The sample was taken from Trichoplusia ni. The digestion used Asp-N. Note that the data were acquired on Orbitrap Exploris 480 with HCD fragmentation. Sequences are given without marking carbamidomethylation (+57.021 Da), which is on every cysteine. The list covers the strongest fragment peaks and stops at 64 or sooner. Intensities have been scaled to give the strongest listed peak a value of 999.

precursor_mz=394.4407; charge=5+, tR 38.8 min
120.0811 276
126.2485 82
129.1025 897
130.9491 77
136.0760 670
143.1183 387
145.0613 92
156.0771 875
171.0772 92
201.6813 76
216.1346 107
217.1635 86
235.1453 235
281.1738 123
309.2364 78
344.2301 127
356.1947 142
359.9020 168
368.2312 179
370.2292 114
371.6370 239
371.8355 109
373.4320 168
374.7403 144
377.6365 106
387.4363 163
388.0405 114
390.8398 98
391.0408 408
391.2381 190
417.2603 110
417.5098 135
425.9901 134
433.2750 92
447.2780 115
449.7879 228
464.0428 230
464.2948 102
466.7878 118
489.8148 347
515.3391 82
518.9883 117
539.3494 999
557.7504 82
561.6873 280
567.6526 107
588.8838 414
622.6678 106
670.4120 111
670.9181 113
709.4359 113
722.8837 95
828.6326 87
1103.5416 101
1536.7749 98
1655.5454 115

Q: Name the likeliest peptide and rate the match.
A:
* DGLKSKYVVIRPKKSLH | high

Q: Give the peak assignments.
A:
156.0771  y1
356.1947  y3
709.4359  y6
433.2750  y7²⁺
489.8148  y8²⁺
539.3494  y9²⁺
359.9020  y9³⁺
588.8838  y10²⁺
670.4120  y11²⁺
447.2780  y11³⁺
518.9883  y13³⁺
561.6873  y14³⁺
145.0613  a2
390.8398  parent-H2O⁵⁺
391.0408  parent-NH3⁵⁺
216.1346  internal KS
344.2301  internal KSK
391.2381  internal KYV
136.0760  imm(Y)
670.9181  y11²⁺ iso1

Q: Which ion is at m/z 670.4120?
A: The peak at m/z 670.4120 comes from y11²⁺, that is, the last 11 residues (YVVIRPKKSLH), charge 2+.

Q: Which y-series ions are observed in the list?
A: y1, y3, y6, y7, y8, y9, y10, y11, y13 and y14.

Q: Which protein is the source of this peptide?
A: Ubiquitin carboxyl-terminal hydrolase (LOC113501537, A0A7E5WEC8), residues 58 to 74.

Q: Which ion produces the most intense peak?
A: It is y9²⁺ at m/z 539.3494: the last 9 residues (VIRPKKSLH), charge 2+.